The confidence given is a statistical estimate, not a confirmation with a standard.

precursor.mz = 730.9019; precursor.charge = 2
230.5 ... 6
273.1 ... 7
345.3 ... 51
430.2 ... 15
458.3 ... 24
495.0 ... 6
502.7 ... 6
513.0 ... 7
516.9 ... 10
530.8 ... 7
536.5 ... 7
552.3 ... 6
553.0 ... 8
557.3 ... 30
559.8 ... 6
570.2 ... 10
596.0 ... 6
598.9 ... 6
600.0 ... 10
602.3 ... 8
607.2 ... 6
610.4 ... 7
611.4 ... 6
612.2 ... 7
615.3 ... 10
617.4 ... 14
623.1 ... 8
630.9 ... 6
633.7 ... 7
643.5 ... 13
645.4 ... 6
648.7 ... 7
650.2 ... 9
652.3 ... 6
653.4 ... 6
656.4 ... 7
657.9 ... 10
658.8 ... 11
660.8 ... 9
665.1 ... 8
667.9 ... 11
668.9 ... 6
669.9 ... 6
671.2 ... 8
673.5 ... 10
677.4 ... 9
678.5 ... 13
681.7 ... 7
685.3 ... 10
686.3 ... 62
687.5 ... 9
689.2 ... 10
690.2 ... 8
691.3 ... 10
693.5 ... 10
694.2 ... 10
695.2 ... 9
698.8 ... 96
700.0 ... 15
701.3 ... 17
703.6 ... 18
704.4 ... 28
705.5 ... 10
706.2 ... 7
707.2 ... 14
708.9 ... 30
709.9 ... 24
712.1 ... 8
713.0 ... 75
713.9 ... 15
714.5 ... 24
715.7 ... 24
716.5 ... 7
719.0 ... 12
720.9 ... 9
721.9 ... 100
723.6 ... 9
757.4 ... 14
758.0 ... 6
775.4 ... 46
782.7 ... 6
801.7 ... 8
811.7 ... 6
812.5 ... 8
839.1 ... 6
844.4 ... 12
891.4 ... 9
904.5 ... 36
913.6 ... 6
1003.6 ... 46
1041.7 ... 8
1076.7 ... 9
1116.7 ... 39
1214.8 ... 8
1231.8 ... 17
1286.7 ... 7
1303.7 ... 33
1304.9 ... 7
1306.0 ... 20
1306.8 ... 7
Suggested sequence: (+229.16)-DIVEASSQK(+42.01)GR
Match confidence: confident, 99%
Runners-up: none in contention
Elemental formula: C58[13C]4H106N17[15N]O22
Error: +4.0 ppm
Explained intensity: 35%
Cleavages seen: 7 of 10
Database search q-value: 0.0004
Observed mass: 1459.789 Da
Stretches of unproven order: S7-G10
Marked peaks: 345.3 b1+, 458.3 b2+, 557.3 b3+, 617.4 y5+, 686.3 b4+, 687.5 b4+ isotope, 704.4 y6+, 705.5 y6+ isotope, 721.9 precursor-H2O++, 757.4 b5+, 775.4 y7+, 844.4 b6+, 904.5 y8+, 913.6 b7-H2O+, 1003.6 y9+, 1116.7 y10+, 1286.7 b10+

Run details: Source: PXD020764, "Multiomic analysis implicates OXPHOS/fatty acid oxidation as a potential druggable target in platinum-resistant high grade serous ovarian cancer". Species sampled: Homo sapiens. The sample: material: cells; health: high grade serous ovarian cancer; extract: acetyl-lysine peptide enrichment (acetylome); multiplexed conditions: cell line pairs (platinum-sensitive and resistant), carboplatin 8 h, 24 h or vehicle, plus bridge channel. Proteolytic enzyme: trypsin. Data were collected with CID fragmentation on Orbitrap Fusion. Fragment masses are of low resolution, good to about 0.5 m/z.